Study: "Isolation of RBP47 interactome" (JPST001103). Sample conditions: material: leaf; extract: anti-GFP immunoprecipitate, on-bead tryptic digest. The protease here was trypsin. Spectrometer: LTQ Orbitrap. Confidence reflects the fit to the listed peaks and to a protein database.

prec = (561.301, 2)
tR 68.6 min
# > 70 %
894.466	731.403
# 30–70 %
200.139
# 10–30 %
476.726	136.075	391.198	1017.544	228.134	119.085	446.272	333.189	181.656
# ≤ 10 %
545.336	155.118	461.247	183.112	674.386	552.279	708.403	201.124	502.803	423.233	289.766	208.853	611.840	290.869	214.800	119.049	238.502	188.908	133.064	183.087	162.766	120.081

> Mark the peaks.
m/z 333.189: y3 +GTR
m/z 446.272: y4 +I
m/z 545.336: y5 +V
m/z 674.386: y6 +E
m/z 731.403: y7 +G
m/z 894.466: y8 +Y
m/z 228.134: b2 +NL
m/z 391.198: b3 +Y
m/z 200.139: a2
m/z 136.075: imm(Y)

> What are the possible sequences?
NLYGEVIGTR
Reliability: very high, 99%

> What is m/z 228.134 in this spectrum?
The peak at m/z 228.134 is the ion b2, which here means the first 2 residues (NL), charge 1+.

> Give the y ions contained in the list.
y3, y4, y5, y6, y7 and y8.

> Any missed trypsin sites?
No, none.

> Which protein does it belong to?
Chlorophyll a-b binding protein CP29.2, chloroplastic (LHCB4.2, Q9XF88), residues 101 to 110 (shared; other genes: 1).